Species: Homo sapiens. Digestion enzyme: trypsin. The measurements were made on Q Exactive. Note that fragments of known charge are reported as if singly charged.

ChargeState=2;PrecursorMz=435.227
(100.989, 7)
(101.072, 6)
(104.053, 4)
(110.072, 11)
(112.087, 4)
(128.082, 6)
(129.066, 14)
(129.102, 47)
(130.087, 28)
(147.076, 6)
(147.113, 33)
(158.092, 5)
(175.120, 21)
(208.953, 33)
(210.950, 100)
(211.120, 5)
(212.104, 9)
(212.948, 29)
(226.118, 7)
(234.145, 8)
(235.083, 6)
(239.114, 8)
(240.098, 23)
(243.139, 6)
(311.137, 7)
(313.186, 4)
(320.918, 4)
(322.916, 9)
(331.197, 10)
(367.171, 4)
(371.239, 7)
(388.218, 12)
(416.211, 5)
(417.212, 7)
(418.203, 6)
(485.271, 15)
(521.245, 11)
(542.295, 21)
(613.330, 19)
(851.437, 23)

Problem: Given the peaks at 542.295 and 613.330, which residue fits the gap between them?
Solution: The step is 71.035; alanine (A) has residue mass 71.037 and matches it.

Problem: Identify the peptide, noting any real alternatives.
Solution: QQAGPGPSK
Confidence: near certain

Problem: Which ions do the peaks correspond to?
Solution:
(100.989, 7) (none)
(101.072, 6) (a1)
(104.053, 4) (none)
(110.072, 11) (none)
(112.087, 4) (none)
(128.082, 6) (none)
(129.066, 14) (none)
(129.102, 47) (y1-H2O)
(130.087, 28) (y1-NH3)
(147.076, 6) (none)
(147.113, 33) (y1)
(158.092, 5) (none)
(175.120, 21) (none)
(208.953, 33) (none)
(210.950, 100) (none)
(211.120, 5) (none)
(212.104, 9) (internal GPG)
(212.948, 29) (none)
(226.118, 7) (internal AGP)
(234.145, 8) (y2)
(235.083, 6) (none)
(239.114, 8) (b2-H2O)
(240.098, 23) (b2-NH3)
(243.139, 6) (y5^2)
(311.137, 7) (b3-NH3)
(313.186, 4) (y3-H2O)
(320.918, 4) (none)
(322.916, 9) (none)
(331.197, 10) (y3)
(367.171, 4) (b4-H2O)
(371.239, 7) (none)
(388.218, 12) (y4)
(416.211, 5) (none)
(417.212, 7) (none)
(418.203, 6) (none)
(485.271, 15) (y5)
(521.245, 11) (b6-H2O)
(542.295, 21) (y6)
(613.330, 19) (y7)
(851.437, 23) (none)

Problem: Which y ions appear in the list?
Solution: y1, y2, y3, y4, y5, y6 and y7.

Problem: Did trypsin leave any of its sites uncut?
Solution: No site was missed.

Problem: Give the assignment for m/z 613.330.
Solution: The m/z 613.330 peak is y7, meaning the last 7 residues (AGPGPSK), charge 1+.

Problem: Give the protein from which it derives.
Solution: Probable ATP-dependent RNA helicase DHX37 (DHX37, Q8IY37), residues 14 to 22.